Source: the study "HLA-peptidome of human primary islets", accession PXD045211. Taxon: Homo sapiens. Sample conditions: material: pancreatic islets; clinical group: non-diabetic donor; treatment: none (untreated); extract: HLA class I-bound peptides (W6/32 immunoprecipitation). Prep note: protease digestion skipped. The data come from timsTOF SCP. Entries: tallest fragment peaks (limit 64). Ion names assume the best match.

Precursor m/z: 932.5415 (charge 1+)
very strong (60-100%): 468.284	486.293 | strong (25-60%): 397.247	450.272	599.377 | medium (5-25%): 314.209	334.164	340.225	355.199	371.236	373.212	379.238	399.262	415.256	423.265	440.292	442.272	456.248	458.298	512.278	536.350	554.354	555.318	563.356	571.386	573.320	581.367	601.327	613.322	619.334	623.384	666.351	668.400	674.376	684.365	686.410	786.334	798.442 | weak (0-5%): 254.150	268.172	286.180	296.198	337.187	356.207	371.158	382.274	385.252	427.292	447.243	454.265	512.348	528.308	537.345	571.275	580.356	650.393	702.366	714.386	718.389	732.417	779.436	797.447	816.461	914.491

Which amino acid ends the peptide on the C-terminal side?
Valine [V].

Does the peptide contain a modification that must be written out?
Modifications to report: none.

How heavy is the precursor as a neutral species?
931.534 Da, where the mass equals 1 times (m/z − 1.00728).

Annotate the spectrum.
334.164 -> y3 +SEV | 447.243 -> y4 +I | 619.334 -> y6 +TA | 732.417 -> y7 +L | 314.209 -> b3 +SLL | 415.256 -> b4 +T | 486.293 -> b5 +A | 599.377 -> b6 +I | 686.410 -> b7 +S | 601.327 -> y6-H2O | 397.247 -> b4-H2O | 468.284 -> b5-H2O | 581.367 -> b6-H2O | 668.400 -> b7-H2O | 797.447 -> b8-H2O | 458.298 -> a5 | 571.386 -> a6 | 286.180 -> internal LTA | 373.212 -> internal TAIS | 399.262 -> internal LLTA

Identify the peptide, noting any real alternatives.
SLLTAISEV
Match confidence: 0.99

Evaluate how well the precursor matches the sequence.
The m/z should be 932.5299 in theory, so the error is +12.5 ppm.

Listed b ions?
b3, b4, b5, b6 and b7.